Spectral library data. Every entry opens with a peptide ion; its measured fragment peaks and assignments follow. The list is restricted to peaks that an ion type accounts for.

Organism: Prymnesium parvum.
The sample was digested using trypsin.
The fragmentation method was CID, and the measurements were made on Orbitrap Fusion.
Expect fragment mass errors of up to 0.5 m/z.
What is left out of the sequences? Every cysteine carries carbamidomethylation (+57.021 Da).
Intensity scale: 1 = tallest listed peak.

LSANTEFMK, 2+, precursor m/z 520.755
mass=173.10, height=0.123 a2+
mass=183.04, height=0.068 b2-H2O+
mass=201.09, height=0.283 b2+
mass=254.12, height=0.064 b3-H2O+
mass=278.24, height=0.083 y2+
mass=386.30, height=0.056 b4+
mass=425.27, height=0.075 y3+
mass=511.74, height=1.000 precursor-H2O++
mass=554.21, height=0.095 y4+
mass=655.41, height=0.148 y5+
mass=751.40, height=0.055 y6-H2O+
mass=752.38, height=0.093 y6-NH3+
mass=753.37, height=0.055 y6-NH3+ isotope
mass=763.39, height=0.067 b7+
mass=769.30, height=0.273 y6+
mass=840.45, height=0.887 y7+
mass=894.39, height=0.053 b8+
mass=909.49, height=0.057 y8-H2O+
mass=927.48, height=0.309 y8+
Estimated probability: 0.99

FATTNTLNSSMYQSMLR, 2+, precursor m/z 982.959
mass=419.31, height=0.205 y3+
mass=506.44, height=0.269 y4+
mass=634.25, height=0.247 y5+
mass=731.38, height=0.144 b7-H2O+
mass=797.47, height=0.222 y6+
mass=798.30, height=0.091 y6+ isotope
mass=928.46, height=0.252 y7+
mass=950.39, height=0.308 b9+
mass=974.27, height=0.225 precursor-H2O++
mass=1015.40, height=0.357 y8+
mass=1016.40, height=0.177 y8+ isotope
mass=1102.54, height=0.472 y9+
mass=1216.63, height=1.000 y10+
mass=1217.67, height=0.363 y10+ isotope
mass=1329.61, height=0.607 y11+
mass=1430.57, height=0.275 y12+
mass=1459.53, height=0.151 b13+
mass=1544.88, height=0.158 y13+
Estimated probability: 0.99

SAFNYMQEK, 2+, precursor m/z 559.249
mass=258.12, height=0.088 y2-H2O+
mass=276.17, height=0.160 y2+
mass=288.16, height=0.050 b3-H2O+
mass=306.16, height=0.204 b3+
mass=386.20, height=0.241 y3-H2O+
mass=387.09, height=0.087 y3-H2O+ isotope
mass=404.17, height=0.268 y3+
mass=405.32, height=0.069 y3+ isotope
mass=420.18, height=0.196 b4+
mass=480.26, height=0.982 y7++
mass=535.26, height=0.388 y4+
mass=536.29, height=0.099 y4+ isotope
mass=550.27, height=1.000 precursor-H2O++
mass=566.22, height=0.073 b5-NH3+
mass=583.26, height=0.149 b5+
mass=686.34, height=0.046 a6+
mass=696.29, height=0.067 b6-H2O+
mass=697.24, height=0.124 b6-NH3+
mass=698.31, height=0.389 y5+
mass=699.39, height=0.141 y5+ isotope
mass=714.32, height=0.211 b6+
mass=812.41, height=0.574 y6+
mass=813.35, height=0.271 y6+ isotope
mass=842.34, height=0.121 b7+
mass=953.39, height=0.044 b8-H2O+
mass=959.49, height=0.534 y7+
mass=960.45, height=0.402 y7+ isotope
Estimated probability: 0.99

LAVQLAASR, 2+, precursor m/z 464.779
mass=157.12, height=0.181 a2+ or y1-H2O+
mass=158.12, height=0.193 y1-NH3+
mass=175.13, height=0.186 y1+
mass=185.14, height=0.530 b2+
mass=262.19, height=0.308 y2+
mass=284.21, height=0.343 b3+
mass=333.26, height=0.607 y3+
mass=372.73, height=0.753 y7++
mass=404.20, height=1.000 y4+
mass=405.19, height=0.294 y4+ isotope
mass=412.22, height=0.416 b4+
mass=413.23, height=0.107 b4+ isotope
mass=455.81, height=0.379 precursor-H2O++
mass=497.31, height=0.124 a5+
mass=517.37, height=0.757 y5+
mass=518.26, height=0.184 y5+ isotope
mass=525.34, height=0.574 b5+
mass=596.41, height=0.389 b6+
mass=597.30, height=0.158 b6+ isotope
mass=645.44, height=0.842 y6+
mass=646.39, height=0.327 y6+ isotope
mass=667.42, height=0.190 b7+
mass=668.40, height=0.042 b7+ isotope
mass=744.49, height=0.607 y7+
mass=745.41, height=0.243 y7+ isotope
mass=815.56, height=0.079 y8+
Estimated probability: 0.99